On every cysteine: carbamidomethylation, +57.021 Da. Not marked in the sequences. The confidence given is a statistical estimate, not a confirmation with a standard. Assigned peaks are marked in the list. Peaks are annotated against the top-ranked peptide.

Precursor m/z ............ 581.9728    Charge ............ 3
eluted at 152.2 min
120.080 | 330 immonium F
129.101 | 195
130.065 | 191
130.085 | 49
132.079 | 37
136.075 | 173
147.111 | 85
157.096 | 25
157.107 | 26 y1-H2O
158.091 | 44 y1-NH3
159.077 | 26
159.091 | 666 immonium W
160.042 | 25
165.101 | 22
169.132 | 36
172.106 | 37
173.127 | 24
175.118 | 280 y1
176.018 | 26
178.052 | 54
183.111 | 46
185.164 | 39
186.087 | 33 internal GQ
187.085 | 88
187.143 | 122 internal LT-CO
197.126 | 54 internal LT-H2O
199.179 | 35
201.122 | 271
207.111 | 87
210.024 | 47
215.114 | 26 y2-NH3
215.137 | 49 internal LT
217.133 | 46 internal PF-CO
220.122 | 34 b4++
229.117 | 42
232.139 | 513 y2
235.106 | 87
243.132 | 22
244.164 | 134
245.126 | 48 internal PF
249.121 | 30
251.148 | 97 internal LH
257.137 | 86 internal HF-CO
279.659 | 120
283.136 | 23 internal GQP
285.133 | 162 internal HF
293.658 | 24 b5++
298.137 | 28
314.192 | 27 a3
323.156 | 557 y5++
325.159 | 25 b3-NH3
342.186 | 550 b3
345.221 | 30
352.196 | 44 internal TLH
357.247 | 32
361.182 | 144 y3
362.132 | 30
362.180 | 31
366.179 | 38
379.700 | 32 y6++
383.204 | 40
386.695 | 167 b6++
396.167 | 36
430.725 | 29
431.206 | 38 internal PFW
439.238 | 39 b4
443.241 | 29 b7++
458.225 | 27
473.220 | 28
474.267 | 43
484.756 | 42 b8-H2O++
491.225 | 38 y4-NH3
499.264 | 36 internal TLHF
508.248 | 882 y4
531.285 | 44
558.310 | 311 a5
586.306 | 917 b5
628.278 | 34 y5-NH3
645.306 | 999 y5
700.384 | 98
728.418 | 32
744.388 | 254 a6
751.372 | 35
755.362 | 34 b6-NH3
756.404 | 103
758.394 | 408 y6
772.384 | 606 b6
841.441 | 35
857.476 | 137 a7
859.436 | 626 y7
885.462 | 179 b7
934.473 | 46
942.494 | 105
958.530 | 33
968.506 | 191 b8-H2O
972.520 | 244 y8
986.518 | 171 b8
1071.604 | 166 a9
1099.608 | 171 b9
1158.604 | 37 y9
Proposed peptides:
1. RGQPFWLTLHFEGR: very strong
Molecular formula: C82H118N24O19 | Precursor error: -2.3 ppm | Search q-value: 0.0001 | Protein match: Protein-glutamine gamma-glutamyltransferase 2 (TGM2, P21980) | Position in protein: 35-48 | Protein's organism: Homo sapiens | Precursor neutral mass: 1742.897 Da | Order taken from the database: R1-Q3

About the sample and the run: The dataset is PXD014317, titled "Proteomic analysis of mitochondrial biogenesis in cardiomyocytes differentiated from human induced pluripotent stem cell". Organisms in this study: Homo sapiens and Mus musculus. Experimental condition: material: iPSC-derived cardiomyocytes; time: day 115 of differentiation; extract: mitochondria-enriched protein extract. Protein cleavage by trypsin. Mass spectrometer used: Q Exactive.